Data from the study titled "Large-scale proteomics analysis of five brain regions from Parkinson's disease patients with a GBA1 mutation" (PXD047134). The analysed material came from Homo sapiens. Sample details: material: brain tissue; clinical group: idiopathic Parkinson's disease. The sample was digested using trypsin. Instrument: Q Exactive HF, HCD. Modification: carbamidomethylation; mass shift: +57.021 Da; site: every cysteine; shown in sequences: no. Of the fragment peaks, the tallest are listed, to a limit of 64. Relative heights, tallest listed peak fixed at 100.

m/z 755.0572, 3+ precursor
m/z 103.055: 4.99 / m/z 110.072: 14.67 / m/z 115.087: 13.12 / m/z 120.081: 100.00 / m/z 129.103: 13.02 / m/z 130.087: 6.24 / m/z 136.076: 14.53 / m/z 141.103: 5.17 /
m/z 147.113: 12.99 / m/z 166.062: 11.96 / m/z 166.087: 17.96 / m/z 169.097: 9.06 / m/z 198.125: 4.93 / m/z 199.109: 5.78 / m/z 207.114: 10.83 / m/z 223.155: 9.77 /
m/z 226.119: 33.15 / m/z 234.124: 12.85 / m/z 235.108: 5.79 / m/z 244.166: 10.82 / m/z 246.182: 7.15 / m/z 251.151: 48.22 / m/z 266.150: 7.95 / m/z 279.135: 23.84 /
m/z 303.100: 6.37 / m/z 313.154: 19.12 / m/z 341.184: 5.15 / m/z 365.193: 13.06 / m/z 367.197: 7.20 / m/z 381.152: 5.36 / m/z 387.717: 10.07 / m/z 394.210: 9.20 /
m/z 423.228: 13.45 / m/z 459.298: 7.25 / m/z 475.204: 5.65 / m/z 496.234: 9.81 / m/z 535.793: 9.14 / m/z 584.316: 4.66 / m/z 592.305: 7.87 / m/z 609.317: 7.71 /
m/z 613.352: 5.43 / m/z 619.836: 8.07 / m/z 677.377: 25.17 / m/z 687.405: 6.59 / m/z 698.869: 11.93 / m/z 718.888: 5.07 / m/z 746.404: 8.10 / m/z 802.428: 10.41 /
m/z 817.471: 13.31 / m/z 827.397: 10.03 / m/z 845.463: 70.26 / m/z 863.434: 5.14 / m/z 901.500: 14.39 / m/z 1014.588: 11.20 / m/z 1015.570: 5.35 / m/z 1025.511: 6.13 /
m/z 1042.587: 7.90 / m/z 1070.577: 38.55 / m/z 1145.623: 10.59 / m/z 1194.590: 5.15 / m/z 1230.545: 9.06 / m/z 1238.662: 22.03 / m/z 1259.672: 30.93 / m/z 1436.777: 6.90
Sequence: RPPPASAPAPQPAPTPSVGSSFF
Match confidence: 90%
Modifications: none; Calculated mass: 2262.1433 Da; Mass error: +2.8 ppm; From protein: Synapsin-2 (SYN2, Q92777); Location: 61-83; Cleavage: one end was not made by the enzyme; Order taken from the database: R1-A7, P10-Q11, P14-T15, P16-S21
Annotation: {"y1": 166.087, "y2": 313.154, "y8": 827.397, "b7": 677.377, "b8++": 387.717, "b9": 845.463, "b11": 1070.577, "b11++": 535.793, "b12++": 584.316, "b13": 1238.662, "b13++": 619.836, "b15": 1436.777, "b15++": 718.888, "b5-H2O++": 251.151, "a9": 817.471, "a11": 1042.587, "int. PA-CO": 141.103, "int. PA": 169.097, "int. PQ-CO": 198.125, "int. PT": 199.109, "int. SF-CO": 207.114, "int. PQ": 226.119, "int. SF": 235.108, "int. PPA": 266.150, "int. PSVG": 341.184, "int. PAPT": 367.197, "int. PAPQ": 394.210, "imm(F)": 120.081}